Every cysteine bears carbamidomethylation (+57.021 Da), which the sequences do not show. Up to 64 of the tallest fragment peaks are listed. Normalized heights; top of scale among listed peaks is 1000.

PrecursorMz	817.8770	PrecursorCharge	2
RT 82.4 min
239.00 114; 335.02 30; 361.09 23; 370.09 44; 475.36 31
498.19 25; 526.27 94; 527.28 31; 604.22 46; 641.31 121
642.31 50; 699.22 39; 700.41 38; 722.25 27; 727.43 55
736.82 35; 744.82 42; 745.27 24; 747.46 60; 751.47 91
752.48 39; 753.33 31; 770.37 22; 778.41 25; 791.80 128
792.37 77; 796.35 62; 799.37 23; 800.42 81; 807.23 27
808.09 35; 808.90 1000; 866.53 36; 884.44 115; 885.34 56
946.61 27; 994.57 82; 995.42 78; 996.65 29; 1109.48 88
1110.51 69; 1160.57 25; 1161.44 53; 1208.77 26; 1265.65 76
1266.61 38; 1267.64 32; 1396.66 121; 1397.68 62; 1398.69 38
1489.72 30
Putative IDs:
1) THMGVDQDFENLTK (firm, 99%)
Mods: none
Formula: C69H107N19O25S
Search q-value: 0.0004
Order not shown by the fragments: T1-H2, Q7-D8, L12-K14
Explained peaks:
- 808.90: prec-18^2
- 641.31: b6
- 1396.66: y12
- 884.44: b8
- 239.00: b2
- 526.27: b5
- 751.47: y6
- 1109.48: y9
- 994.57: y8
- 1265.65: y11
- 1110.51: y9 isotope
- 1397.68: y12 isotope
- 885.34: b8 isotope
- 642.31: b6 isotope
- 604.22: y5
- 370.09: b3
- 752.48: y6 isotope
- 1266.61: y11 isotope
- 527.28: b5 isotope
- 475.36: y4
- 1208.77: y10
- 498.19: a5
- 1160.57: b10
- 361.09: y3

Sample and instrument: This sample is of Desulfococcus multivorans DSM 2059 origin. For digestion, trypsin was used. Mass spectrometer used: Bruker Daltonics amaZon series. The fragment scans are low resolution (about ±0.5 m/z).